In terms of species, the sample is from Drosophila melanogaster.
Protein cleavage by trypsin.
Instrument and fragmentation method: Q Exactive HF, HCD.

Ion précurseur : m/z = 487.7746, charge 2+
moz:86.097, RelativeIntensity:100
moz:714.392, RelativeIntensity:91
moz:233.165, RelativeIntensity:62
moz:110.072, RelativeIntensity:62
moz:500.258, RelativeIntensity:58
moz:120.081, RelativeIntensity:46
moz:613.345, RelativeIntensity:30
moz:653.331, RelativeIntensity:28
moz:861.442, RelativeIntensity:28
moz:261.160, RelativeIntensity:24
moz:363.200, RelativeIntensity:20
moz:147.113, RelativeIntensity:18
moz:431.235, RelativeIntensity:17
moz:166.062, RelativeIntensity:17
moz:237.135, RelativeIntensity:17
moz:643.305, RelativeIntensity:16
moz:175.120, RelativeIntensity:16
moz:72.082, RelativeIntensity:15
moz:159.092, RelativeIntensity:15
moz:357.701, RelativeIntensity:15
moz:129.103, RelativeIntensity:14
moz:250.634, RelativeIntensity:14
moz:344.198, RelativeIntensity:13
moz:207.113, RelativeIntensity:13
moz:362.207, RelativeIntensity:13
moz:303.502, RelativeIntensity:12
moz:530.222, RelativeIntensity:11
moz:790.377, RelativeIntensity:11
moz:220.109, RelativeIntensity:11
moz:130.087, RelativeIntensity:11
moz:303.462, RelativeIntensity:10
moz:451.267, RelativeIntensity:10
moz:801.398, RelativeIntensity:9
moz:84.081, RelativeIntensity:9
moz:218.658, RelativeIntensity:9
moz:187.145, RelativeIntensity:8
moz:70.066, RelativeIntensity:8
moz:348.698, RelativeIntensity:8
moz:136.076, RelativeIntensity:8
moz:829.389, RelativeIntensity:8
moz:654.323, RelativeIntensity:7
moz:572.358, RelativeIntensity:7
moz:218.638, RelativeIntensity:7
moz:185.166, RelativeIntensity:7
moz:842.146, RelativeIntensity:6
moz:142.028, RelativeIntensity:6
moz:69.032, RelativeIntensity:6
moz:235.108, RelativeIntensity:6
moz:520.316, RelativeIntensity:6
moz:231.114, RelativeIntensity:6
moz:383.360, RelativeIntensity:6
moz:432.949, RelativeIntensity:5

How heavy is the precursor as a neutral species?
In daltons, 973.535, from (m/z − 1.00728) × 2.

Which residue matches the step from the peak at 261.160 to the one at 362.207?
Gap of 101.047 observed, consistent with residue mass 101.048 for threonine (T).

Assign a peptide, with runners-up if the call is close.
  IFTIHTSR (prob. 99%)

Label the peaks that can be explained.
y1 175.120
y3 363.200
y4 500.258
y4(2+) 250.634
y5 613.345
y6 714.392
y6(2+) 357.701
y7(2+) 431.235
b2 261.160
b3 362.207
y6-H2O(2+) 348.698
b3-H2O 344.198
a2 233.165
Imm-L/I 86.097
Imm-H 110.072
Imm-F 120.081

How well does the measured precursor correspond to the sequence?
Taking 487.7745 as the calculated m/z, the error equals +0.1 ppm.

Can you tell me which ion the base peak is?
At m/z 86.097: Imm-L/I, corresponding to the immonium ion of leucine or isoleucine.